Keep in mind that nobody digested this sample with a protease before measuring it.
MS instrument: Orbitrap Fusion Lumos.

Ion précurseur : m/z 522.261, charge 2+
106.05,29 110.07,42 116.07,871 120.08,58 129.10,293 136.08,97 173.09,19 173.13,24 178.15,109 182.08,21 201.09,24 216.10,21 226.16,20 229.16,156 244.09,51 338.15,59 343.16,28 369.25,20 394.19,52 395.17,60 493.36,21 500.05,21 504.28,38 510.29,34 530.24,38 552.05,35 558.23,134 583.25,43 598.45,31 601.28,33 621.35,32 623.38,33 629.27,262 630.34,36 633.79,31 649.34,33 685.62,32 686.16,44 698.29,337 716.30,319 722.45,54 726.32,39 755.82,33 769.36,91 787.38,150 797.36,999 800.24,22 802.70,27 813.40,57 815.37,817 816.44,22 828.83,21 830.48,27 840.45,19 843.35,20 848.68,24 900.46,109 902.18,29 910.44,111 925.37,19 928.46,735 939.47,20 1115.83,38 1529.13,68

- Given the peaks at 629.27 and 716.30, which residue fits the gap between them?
  The gap comes to 87.03. The residue that fits is serine (S), residue mass 87.03.

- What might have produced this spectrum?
  AEHGYASVLP 0.99

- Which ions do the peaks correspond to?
  b8-H2O (797.36), y1 (116.07), b8 (815.37), b9 (928.46), b7-H2O (698.29), b7 (716.30), b6 (629.27), y2 (229.16), a8 (787.38), b5 (558.23), b9-H2O (910.44), a9 (900.46), Imm-Y (136.08), b4 (395.17), b3 (338.15), Imm-H (110.07), a5 (530.24), a6 (601.28), b2 (201.09), a2 (173.09)

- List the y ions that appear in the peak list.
  y1 and y2.